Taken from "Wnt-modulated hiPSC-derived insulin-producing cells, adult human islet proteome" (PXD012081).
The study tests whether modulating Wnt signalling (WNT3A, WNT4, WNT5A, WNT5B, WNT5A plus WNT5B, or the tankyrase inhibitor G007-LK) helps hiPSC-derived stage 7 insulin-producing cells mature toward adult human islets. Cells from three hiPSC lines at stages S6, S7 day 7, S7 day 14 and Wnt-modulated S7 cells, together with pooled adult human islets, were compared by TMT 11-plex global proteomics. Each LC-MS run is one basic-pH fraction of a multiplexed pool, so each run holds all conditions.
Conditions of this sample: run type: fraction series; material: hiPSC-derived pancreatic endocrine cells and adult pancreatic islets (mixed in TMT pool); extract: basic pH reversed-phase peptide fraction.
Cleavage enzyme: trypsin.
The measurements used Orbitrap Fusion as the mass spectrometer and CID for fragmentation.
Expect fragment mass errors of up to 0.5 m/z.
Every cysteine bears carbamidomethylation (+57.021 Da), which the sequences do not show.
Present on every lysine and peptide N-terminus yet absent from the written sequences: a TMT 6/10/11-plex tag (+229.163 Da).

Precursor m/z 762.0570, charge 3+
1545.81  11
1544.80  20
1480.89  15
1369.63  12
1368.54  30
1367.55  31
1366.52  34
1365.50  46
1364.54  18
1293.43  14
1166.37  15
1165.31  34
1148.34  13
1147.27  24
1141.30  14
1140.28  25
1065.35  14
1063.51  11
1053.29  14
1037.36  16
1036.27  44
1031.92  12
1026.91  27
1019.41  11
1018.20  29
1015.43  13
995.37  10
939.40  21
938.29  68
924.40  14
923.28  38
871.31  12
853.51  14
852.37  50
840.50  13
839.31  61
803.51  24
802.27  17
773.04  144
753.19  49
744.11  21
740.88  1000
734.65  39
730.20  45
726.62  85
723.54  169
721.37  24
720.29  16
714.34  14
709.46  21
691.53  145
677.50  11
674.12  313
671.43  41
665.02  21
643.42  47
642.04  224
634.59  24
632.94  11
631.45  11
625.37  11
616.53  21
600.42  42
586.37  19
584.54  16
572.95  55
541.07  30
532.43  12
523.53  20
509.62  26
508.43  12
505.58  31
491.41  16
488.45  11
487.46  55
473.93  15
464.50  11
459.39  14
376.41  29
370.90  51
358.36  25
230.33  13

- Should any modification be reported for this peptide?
  Yes: oxidation on M7.

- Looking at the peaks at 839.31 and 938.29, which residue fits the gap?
  The gap equals 98.98 and corresponds to valine (V), which has a residue mass of 99.07.

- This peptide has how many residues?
  It has 21 residues.

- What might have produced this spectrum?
    DRPGGSM(+15.99)VVSDVVPGGPAEGR (98%)

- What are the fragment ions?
  572.95 b9(2+) | 616.53 b10(2+) | 642.04 y20-17(3+) or b18(3+) | 674.12 b11(2+) | 723.54 b12(2+) | 773.04 b13(2+) | 839.31 y9 | 840.50 y9 isotope | 938.29 y10 | 939.40 y10 isotope | 1026.91 b19(2+) | 1140.28 y12 | 1141.30 y12 isotope

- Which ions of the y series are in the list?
  y9, y10 and y12.